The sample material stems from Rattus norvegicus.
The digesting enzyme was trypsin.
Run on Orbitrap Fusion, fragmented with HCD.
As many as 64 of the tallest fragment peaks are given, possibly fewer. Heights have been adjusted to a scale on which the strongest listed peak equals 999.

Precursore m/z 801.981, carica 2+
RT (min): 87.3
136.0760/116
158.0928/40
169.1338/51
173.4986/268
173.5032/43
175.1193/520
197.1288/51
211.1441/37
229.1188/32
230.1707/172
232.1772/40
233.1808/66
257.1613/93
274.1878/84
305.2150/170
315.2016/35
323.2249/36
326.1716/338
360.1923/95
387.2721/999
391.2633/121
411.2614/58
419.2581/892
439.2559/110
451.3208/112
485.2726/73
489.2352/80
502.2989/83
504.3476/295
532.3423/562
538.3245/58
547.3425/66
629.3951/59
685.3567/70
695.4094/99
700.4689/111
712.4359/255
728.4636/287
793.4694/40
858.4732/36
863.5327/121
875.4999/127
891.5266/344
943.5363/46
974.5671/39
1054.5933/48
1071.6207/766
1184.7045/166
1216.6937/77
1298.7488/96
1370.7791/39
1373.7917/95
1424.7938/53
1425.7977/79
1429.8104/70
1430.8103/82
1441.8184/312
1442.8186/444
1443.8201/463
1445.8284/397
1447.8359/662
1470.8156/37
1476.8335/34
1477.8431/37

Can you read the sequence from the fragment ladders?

The 2+ precursor ion, m/z 801.981, has neutral mass 1601.947 Da.

y ladder as read from the C-terminus, with water plus a proton (19.018) as the base:
y1 175.1193: +156.1015 = R
y2 274.1878: +99.0685 = V
y3 387.2721: +113.0843 = L/I
y4 502.2989: +115.0268 = D
y6 712.4359: +210.1370 = possibly L/I + P
y7 875.4999: +163.0640 = Y
y8 974.5671: +99.0672 = V
y9 1071.6207: +97.0536 = P
y10 1184.7045: +113.0838 = L/I
Going from the last y ion to the whole peptide (MH+): 418.25 = N with the terminal +304.21

b series read N-terminus first; origin at a proton (1.007):
b1 419.2581: +418.2508 = N with the terminal +304.21
b2 532.3423: +113.0842 = L/I
b3 629.3951: +97.0528 = P
b4 728.4636: +99.0685 = V
b5 891.5266: +163.0630 = Y
b? 1216.6937: +325.1671 = an unread stretch
Subtracting water and the last b ion from MH+: 368.25 = an unread stretch

Together the steps give [TMTpro]-NLPVY(210.1370 Da)DLVR, with each open stretch written as its mass. Read L as L or I.

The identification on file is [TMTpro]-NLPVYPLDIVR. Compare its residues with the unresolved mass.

210.1370 = PL (calculated 210.137)
The whole peptide comes to 1601.947 Da, against 1601.947 measured.

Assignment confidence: almost certain, 99%
Interpreted peaks:
mz,ion
175.1193,y1
274.1878,y2
387.2721,y3
502.2989,y4
712.4359,y6
875.4999,y7
974.5671,y8
1071.6207,y9
1184.7045,y10
419.2581,b1
532.3423,b2
629.3951,b3
728.4636,b4
891.5266,b5
1216.6937,b8
158.0928,y1-17
257.1613,y2-17
485.2726,y4-17
695.4094,y6-17
858.4732,y7-17
1054.5933,y9-17
391.2633,a1
504.3476,a2
700.4689,a4
863.5327,a5
793.4694,precursor-17^2
169.1338,int. PV-28
197.1288,int. PV
211.1441,int. LP
229.1188,int. LD
326.1716,int. PLD
360.1923,int. PVY
439.2559,int. PLDI
489.2352,int. YPLD
538.3245,int. PLDIV
685.3567,int. PVYPLD
136.0760,imm. Y
305.2150,intact tag